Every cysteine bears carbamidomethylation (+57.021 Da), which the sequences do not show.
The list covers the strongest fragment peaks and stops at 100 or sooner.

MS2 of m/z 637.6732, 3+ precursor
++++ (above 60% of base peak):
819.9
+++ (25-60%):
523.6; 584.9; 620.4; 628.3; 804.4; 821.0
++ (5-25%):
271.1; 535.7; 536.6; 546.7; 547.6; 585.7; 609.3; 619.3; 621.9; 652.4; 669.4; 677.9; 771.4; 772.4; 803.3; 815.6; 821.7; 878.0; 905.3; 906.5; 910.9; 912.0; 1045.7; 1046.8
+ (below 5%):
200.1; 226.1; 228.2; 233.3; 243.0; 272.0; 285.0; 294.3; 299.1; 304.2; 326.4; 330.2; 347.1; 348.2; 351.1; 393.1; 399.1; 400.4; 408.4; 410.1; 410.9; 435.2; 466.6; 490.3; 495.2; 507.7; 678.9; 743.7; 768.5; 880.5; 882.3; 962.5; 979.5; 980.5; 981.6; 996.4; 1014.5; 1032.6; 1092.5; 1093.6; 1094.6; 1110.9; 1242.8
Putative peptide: VGNPWDPNVLYGPLHTK(+4.03) [99%]
Chemical formula: C89H127[2H]4N23O24
Precursor mass error: -0.6 ppm
Matched intensity: 33%
Bonds covered: 7 of 16
Source protein: Alpha-aminoadipic semialdehyde dehydrogenase (ALDH7A1, P49419)
Species: Homo sapiens
Neutral mass: 1909.998 Da
Stretches of unproven order: V1-G2, P4-D6, P7-N8, G12-K17
Peaks accounted for:
m/z 271.1: b(3)
m/z 490.3: b(9)^2+
m/z 546.7: b(10)^2+
m/z 619.3: b(11)-H2O^2+
m/z 621.9: y(11)^2+
m/z 628.3: b(11)^2+
m/z 669.4: b(6)
m/z 819.9: y(7)
m/z 878.0: y(15)^2+
m/z 880.5: b(8)
m/z 979.5: b(9)
m/z 980.5: b(9) 13C
m/z 1092.5: b(10)
m/z 1093.6: b(10) 13C

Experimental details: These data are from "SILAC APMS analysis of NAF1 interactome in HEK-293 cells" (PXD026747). The sample was sourced from Homo sapiens. Affinity purification of GFP-tagged H/ACA RNP proteins (NAF1, NHP2, GAR1) from inducible HEK293 cells with SILAC labelling against control cells without the tagged protein. The aim is to map the interactome and the assembly intermediates of box H/ACA RNPs. Digestion was done with trypsin. Instrument of acquisition: LTQ Orbitrap Elite. Fragment m/z values are accurate only to about 0.5.